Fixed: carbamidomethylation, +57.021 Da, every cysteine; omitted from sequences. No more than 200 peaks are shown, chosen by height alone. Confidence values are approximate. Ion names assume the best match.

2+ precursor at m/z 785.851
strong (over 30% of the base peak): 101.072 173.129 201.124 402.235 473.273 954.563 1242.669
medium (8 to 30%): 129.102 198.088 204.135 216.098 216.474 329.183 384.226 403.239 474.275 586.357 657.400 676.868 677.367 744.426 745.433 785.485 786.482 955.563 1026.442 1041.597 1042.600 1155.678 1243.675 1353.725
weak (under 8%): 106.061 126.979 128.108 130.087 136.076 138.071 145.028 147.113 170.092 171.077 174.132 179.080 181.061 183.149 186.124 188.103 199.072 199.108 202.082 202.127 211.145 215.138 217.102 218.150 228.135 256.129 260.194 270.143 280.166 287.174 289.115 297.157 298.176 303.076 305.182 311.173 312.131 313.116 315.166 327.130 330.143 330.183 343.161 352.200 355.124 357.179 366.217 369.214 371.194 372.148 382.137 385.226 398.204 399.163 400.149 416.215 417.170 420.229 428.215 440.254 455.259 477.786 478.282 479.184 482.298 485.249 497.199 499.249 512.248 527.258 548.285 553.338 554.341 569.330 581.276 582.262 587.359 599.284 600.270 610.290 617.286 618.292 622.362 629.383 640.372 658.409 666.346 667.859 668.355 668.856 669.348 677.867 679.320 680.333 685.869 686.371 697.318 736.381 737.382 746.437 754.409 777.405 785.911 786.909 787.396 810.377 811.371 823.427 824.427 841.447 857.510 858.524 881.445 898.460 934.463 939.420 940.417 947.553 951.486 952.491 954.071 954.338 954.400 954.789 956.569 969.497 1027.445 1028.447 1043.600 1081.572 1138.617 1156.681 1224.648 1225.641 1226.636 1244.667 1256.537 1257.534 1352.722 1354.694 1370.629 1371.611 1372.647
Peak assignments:
mz,ion
147.113,y1
260.194,y2
420.229,y3
548.285,y4
679.320,y5
810.377,y6
939.420,y7
1026.442,y8
1256.537,y10
201.124,b2
315.166,b3
416.215,b4
129.102,y1-H2O
130.087,y1-NH3
297.157,b3-H2O
398.204,b4-H2O
173.129,a2
287.174,a3
101.072,imm Q
174.132,a2 isotope
202.127,b2 isotope
940.417,y7 isotope
1027.445,y8 isotope
1028.447,y8 2nd isotope
1257.534,y10 isotope
Peptide: TVNTESEMMQCLK
Estimated confidence: 99%
PTMs: only the fixed ones; Elemental formula: C62H107N17O24S3; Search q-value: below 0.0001; Precursor neutral mass: 1569.687 Da; Residues whose order the peaks leave open: T1-V2
Further peaks fit a co-eluting peptide: TVQSNSPISALAPTGK, 2+, precursor 785.93. Ions: y2 204.135, y3 305.182, b3 329.183, y4 402.235, y5 473.273, y6 586.357, b6 617.286, y8 744.426, y9 857.510, y10 954.563, y11 1041.597, y13 1242.669

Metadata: Sample: Homo sapiens. Experimental condition: material: brain tissue; clinical group: idiopathic Parkinson's disease. Proteolysis: trypsin. MS instrument: Q Exactive HF | fragmentation: HCD.